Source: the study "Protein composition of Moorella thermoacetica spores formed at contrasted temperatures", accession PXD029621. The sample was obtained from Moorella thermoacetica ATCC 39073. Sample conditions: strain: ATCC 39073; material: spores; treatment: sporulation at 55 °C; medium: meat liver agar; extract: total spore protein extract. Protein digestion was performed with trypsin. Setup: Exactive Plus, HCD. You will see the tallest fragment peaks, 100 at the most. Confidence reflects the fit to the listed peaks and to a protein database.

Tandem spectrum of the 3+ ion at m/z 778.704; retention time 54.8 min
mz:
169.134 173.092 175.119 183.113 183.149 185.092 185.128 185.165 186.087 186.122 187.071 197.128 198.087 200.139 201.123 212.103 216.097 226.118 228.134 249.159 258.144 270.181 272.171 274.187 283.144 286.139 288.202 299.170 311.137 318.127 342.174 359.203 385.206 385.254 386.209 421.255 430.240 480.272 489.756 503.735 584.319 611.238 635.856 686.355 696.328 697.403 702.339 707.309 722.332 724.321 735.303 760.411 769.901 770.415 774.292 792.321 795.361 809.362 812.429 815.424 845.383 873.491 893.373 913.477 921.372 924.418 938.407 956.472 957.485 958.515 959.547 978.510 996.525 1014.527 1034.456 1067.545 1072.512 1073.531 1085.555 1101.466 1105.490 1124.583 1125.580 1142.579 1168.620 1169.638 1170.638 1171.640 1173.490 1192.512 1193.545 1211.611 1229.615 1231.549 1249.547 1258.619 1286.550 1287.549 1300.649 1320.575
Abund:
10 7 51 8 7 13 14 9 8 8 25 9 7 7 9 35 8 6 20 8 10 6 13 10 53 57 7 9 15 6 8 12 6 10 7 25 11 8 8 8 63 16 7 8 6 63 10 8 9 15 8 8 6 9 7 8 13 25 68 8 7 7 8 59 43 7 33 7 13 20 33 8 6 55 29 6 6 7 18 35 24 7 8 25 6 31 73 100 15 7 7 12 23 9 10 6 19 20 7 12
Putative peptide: FYSAEHGEIASGATTDIYFVR
Match confidence: secure, 99%
Molecular formula: C106H152N26O34
Calculated monoisotopic mass: 2333.0964 Da
Intensity explained: 46%
Residues whose order the peaks leave open: F1-Y2, S3-H6
Fragment annotation: 175.119 y1 +R, 274.187 y2 +V, 421.255 y3 +F, 584.319 y4 +Y, 697.403 y5 +I, 812.429 y6 +D, 913.477 y7 +T, 1014.527 y8 +T, 1085.555 y9 +A, 1142.579 y10 +G, 1229.615 y11 +S, 1300.649 y12 +A, 311.137 b2 +FY, 735.303 b6, 792.321 b7 +G, 921.372 b8 +E, 1034.456 b9 +I, 1105.490 b10 +A, 1192.512 b11 +S, 1249.547 b12 +G, 1320.575 b13 +A, 996.525 y8-H2O, 1067.545 y9-H2O, 1124.583 y10-H2O, 1211.611 y11-H2O, 1231.549 b12-H2O, 283.144 a2, 707.309 a6, 893.373 a8, 173.092 internal-AT, 185.128 internal-IA, 187.071 internal-GE, 198.087 internal-ASG-H2O, 216.097 internal-ASG, 318.127 internal-TTD, 1125.580 y10-H2O isotope